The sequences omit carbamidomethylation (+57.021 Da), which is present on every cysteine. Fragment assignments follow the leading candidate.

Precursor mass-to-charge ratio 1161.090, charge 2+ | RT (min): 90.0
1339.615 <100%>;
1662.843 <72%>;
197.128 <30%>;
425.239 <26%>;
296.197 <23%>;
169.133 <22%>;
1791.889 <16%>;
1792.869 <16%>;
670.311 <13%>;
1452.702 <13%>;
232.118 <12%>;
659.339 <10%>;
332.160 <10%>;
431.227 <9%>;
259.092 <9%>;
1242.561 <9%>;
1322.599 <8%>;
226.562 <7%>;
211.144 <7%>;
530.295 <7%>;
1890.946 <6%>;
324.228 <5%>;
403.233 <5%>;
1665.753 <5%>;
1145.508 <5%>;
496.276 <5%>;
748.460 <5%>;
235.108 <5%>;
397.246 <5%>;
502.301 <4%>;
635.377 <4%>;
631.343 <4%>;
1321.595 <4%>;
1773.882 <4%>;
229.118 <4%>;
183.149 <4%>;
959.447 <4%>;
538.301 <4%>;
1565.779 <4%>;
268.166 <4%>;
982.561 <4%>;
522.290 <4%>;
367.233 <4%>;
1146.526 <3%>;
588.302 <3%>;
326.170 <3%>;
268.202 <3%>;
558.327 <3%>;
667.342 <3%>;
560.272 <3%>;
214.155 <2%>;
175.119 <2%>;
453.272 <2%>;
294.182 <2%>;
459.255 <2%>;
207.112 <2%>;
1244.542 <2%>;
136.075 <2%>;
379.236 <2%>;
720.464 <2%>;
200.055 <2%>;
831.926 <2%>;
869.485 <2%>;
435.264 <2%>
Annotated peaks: 175.119 (y1 +R), 538.301 (y4 +YSL), 667.342 (y5 +E), 959.447 (y7 +YE), 1145.508 (y9 +GE), 1242.561 (y10 +P), 1339.615 (y11 +P), 670.311 (y11 2+), 1452.702 (y12 +L), 1565.779 (y13 +I), 1662.843 (y14 +P), 831.926 (y14 2+), 1791.889 (y15 +E), 1890.946 (y16 +V), 235.108 (b2 +YA), 332.160 (b3 +P), 431.227 (b4 +V), 530.295 (b5 +V), 659.339 (b6 +E), 869.485 (b8 +PI), 982.561 (b9 +L), 1321.595 (y11-H2O), 1322.599 (y11-NH3), 1773.882 (y15-H2O), 207.112 (a2), 403.233 (a4), 502.301 (a5), 631.343 (a6), 169.133 (internal-PV-CO), 183.149 (internal-PI-CO), 197.128 (internal-PV), 211.144 (internal-PI), 229.118 (internal-VE), 259.092 (internal-EE), 268.166 (internal-APV), 296.197 (internal-PVV), 324.228 (internal-PIL), 326.170 (internal-VEP), 367.233 (internal-APVV), 425.239 (internal-PVVE), 453.272 (internal-EPIL), 522.290 (internal-PVVEP), 635.377 (internal-PVVEPI), 136.075 (imm Y)
Assignment: YAPVVEPILPPGEYEEYSLR
Certainty: firm
Molecular formula: C109H161N23O33
Theoretical neutral mass: 2320.1627 Da
Cleavages seen: 14 of 19
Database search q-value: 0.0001
Protein match: Fibronectin type-III domain-containing protein (Ferpe_1845, H9UEF3)
Location: 58-77
Neutral mass: 2320.165 Da
Stretches of unproven order: Y1-A2, G12-E13, Y14-E15, Y17-L19

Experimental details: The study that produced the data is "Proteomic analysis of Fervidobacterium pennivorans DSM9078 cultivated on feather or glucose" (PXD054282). Sample source (organism): Fervidobacterium pennivorans DSM 9078. Recorded for this sample: strain: DSM 9078; genome: CP003260. For digestion, trypsin was used. Spectrometer: Orbitrap Exploris 480.